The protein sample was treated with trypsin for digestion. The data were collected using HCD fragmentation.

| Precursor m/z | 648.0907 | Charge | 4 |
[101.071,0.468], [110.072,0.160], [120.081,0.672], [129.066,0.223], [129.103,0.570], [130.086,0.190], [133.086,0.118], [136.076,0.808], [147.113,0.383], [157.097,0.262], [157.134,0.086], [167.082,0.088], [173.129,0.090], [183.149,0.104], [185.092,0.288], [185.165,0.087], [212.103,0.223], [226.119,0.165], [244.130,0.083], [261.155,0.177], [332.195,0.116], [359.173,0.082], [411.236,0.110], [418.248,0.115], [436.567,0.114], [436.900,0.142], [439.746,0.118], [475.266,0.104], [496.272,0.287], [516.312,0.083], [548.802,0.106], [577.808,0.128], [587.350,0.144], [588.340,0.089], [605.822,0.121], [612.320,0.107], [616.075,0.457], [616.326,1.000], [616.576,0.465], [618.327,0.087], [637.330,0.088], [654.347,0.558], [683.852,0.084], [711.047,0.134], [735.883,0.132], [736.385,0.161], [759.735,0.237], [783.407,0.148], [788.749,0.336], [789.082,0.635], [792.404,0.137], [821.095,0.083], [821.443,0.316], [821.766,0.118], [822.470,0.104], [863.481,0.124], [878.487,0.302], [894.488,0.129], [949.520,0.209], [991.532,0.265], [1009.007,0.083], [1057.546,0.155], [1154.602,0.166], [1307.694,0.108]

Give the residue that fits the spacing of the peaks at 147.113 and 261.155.
With a residue mass of 114.043, asparagine (N) matches the gap of 114.042.

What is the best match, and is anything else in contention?
GAPSFVRLYQYPNFAGPHAALANK, 0.99

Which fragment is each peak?
101.071 a2; 110.072 Imm-H; 120.081 Imm-F; 129.066 b2; 129.103 y1-H2O; 130.086 y1-NH3; 136.076 Imm-Y; 147.113 y1; 157.097 internal PS-CO; 167.082 internal PS-H2O; 185.092 internal PS; 212.103 internal PN; 226.119 b3; 244.130 y2-NH3; 261.155 y2; 332.195 y3; 359.173 internal PNF; 411.236 y8²⁺; 436.567 y13³⁺; 436.900 y13³⁺+i; 439.746 y9²⁺; 475.266 y10²⁺; 496.272 b9²⁺; 516.312 y5; 548.802 y11²⁺; 587.350 y6; 605.822 y12²⁺; 616.075 y22⁴⁺; 616.326 y22⁴⁺+i; 616.576 y22⁴⁺+2i; 654.347 y13²⁺; 735.883 y14²⁺; 736.385 y14²⁺+i; 759.735 y20³⁺; 788.749 y21³⁺; 789.082 y21³⁺+i; 821.095 y22³⁺; 878.487 y9; 949.520 y10; 991.532 b9; 1307.694 y13